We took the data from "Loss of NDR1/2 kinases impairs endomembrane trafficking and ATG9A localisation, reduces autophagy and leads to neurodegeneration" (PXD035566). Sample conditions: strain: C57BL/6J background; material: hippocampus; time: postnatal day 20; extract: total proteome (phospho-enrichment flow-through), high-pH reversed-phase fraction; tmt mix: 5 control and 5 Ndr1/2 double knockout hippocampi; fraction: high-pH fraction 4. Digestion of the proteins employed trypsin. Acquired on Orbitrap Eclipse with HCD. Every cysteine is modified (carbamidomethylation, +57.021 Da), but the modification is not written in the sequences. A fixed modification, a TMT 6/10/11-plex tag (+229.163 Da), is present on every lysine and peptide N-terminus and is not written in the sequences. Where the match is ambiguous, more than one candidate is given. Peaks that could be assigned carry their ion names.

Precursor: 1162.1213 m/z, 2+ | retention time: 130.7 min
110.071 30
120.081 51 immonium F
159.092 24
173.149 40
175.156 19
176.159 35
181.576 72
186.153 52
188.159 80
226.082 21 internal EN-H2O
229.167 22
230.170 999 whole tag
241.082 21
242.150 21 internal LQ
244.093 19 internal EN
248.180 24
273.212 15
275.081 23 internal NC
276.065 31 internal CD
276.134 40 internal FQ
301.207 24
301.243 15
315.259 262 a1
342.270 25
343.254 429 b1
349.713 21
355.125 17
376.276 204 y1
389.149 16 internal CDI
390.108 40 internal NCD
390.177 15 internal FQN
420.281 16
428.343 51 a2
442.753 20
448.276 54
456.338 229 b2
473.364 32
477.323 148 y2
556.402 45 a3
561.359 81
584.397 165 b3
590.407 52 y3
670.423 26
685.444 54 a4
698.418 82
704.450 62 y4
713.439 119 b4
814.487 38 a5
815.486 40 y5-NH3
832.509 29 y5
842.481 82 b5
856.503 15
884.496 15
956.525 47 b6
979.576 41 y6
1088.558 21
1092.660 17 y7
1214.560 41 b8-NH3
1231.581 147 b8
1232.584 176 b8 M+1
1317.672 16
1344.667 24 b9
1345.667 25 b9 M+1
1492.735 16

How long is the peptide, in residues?
The peptide has 15 residues.

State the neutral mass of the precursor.
The value is 2322.228 Da, the product of (m/z − 1.00728) and 2.

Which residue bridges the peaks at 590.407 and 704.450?
That is a gap of 114.043, so it matches asparagine (N) (residue mass 114.043).

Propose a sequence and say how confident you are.
LLQEENCDIFQNLTK
Confidence: firm

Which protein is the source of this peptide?
3',5'-cyclic-AMP phosphodiesterase 4D (Pde4d, Q01063), residues 481 to 495.

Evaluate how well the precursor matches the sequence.
The calculated m/z equals 1162.1220; accordingly, the error equals -0.6 ppm.

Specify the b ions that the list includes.
b1, b2, b3, b4, b5, b6, b8 and b9.